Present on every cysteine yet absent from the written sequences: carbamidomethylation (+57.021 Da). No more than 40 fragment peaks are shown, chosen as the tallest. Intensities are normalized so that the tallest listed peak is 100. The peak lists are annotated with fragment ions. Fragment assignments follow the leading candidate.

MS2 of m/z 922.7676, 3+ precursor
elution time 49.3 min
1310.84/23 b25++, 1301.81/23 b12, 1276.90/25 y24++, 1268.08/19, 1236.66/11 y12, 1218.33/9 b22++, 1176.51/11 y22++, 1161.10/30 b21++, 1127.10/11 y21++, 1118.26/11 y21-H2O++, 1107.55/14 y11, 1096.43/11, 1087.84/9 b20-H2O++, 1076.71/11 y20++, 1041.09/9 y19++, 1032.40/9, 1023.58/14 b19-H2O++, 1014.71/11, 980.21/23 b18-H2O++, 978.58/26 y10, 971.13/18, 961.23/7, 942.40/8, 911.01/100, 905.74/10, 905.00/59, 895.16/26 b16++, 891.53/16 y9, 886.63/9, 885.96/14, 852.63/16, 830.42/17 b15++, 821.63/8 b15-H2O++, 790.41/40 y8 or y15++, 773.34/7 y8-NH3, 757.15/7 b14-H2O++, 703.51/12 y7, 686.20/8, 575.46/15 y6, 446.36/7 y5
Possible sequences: {"TISIVTAEDKENTQEESTSQENGGAK": "near certain"}
PTMs: none; Formula: C111H184N32O50; Precursor mass error: -1.1 ppm; Share of listed intensity explained: 58%; Bonds covered: 15 of 25; Source protein: Nuclear protein STH1/NPS1 (STH1, P32597); Residues: 1154-1179; Precursor neutral mass: 2765.281 Da; Residues the ladder does not order: T1-I2, S3-I4, E8-N12, T13-Q14, T18-S19, G23-A25

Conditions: Origin (species): Saccharomyces cerevisiae. Experimental condition: material: mother cells; treatment: alpha-factor synchronization; time: one cell cycle after G1 release; fraction: fraction 3. Proteolysis was carried out with trypsin. The peptides were measured on LTQ Orbitrap. The fragment scans are low resolution (about ±0.5 m/z).